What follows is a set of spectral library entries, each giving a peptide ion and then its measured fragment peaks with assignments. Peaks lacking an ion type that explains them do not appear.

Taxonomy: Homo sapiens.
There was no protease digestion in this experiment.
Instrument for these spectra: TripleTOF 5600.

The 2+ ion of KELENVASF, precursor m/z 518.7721
784.422 999 b7
253.119 896 y2
713.381 627 b6
166.087 622 y1
597.290 508 b5-NH3
871.455 403 b8
614.317 309 b5
853.437 264 b8-H2O
767.391 215 b7-NH3
235.107 208 y2-H2O
500.276 184 b4
649.291 116 y6-NH3
Certainty: almost certain, 99%

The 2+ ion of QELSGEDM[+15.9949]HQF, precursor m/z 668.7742
659.764 999 precursor-H2O 2+
258.110 824 b2
879.319 730 y7
86.099 691 immonium L/I
230.115 653 a2
241.077 349 b2-NH3
1079.443 346 y9
693.258 345 y5
902.353 316 y8-CH4SO
1154.439 298 b10-NH3
371.190 291 b3
354.168 289 b3-NH3
294.138 276 y2
277.122 236 y2-NH3
578.233 230 y4
1153.447 228 b10-H2O
966.362 226 y8
497.230 221 b5-H2O
441.194 219 b4-NH3
431.201 213 y3
Certainty: almost certain, 99%

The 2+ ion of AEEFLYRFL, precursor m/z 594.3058
598.328 999 y4
711.409 709 y5
201.087 703 b2
858.476 699 y6
987.511 637 y7
173.092 619 a2
435.269 317 y3
330.131 290 b3
120.082 173 immonium F
249.121 148 int. EF-CO
86.098 135 immonium L/I
277.117 117 int. EF
279.167 106 y2
909.427 105 b7
259.091 86 int. EE
969.513 73 y7-H2O
418.244 61 y3-NH3
136.077 56 immonium Y
477.201 51 b4
390.199 50 int. EFL
433.254 45 int. LYR
261.155 39 y2-H2O
1116.547 32 y8
241.078 27 int. EE-H2O
1098.562 25 y8-H2O
Certainty: almost certain, 99%

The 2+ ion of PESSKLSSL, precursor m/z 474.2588
947.508 999 precursor
199.108 140 a2
721.404 92 y7
227.102 90 b2
219.135 54 y2
314.135 37 b3
624.340 26 b6-H2O
832.454 26 y8-H2O
850.445 26 y8
529.262 25 b5
634.374 23 y6
547.351 19 y5
729.380 12 b7
Certainty: almost certain, 99%

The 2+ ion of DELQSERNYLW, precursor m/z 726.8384
217.080 999 a2
245.075 946 b2
1248.582 787 b10
972.439 704 b8
967.465 664 y7
205.099 659 y1
1107.514 536 a9
1135.516 394 b9
1077.494 288 y8-H2O
880.429 244 y6
136.076 227 immonium Y
318.183 225 y2
751.397 174 y5
Certainty: almost certain, 99%